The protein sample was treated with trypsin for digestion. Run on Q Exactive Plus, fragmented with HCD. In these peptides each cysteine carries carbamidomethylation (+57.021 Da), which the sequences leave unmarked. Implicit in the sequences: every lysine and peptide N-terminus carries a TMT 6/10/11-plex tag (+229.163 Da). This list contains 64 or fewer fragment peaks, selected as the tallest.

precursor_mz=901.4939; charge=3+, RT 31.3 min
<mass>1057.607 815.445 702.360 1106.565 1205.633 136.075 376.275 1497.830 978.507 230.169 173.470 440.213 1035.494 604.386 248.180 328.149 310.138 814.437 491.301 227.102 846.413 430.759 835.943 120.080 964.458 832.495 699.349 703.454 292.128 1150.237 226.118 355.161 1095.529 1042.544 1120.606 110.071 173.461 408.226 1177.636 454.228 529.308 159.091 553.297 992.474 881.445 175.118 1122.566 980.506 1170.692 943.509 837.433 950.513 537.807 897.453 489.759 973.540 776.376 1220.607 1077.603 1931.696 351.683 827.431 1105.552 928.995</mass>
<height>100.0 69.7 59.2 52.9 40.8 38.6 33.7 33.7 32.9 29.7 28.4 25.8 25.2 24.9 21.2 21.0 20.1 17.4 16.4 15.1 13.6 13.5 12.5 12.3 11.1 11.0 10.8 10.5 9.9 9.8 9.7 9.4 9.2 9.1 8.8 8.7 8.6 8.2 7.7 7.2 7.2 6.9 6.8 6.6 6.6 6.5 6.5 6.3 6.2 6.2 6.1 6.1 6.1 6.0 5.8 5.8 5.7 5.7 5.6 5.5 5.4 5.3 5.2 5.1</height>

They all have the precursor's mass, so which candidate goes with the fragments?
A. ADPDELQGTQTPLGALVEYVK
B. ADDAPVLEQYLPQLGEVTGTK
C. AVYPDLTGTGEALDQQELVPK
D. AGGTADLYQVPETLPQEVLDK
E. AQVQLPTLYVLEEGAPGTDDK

The answer is AGGTADLYQVPETLPQEVLDK, option D. b and y ions matched: 1 for A, 2 for B, 1 for C, 14 for D and 2 for E.

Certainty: high
Peaks accounted for:
136.075 imm Y
226.118 int(PQ)
227.102 int(PE)
230.169 intact tag
292.128 int(YQ)
310.138 int(PET-H2O)
328.149 int(PET)
355.161 int(PQE)
376.275 y1
454.228 int(QVPE)
491.301 y2
529.308 y7 2+
604.386 y3
702.360 b6
703.454 y4
815.445 b7
832.495 y5
950.513 a8
978.507 b8
1057.607 y7
1106.565 b9
1170.692 y8
1177.636 a10
1205.633 b10
1497.830 y11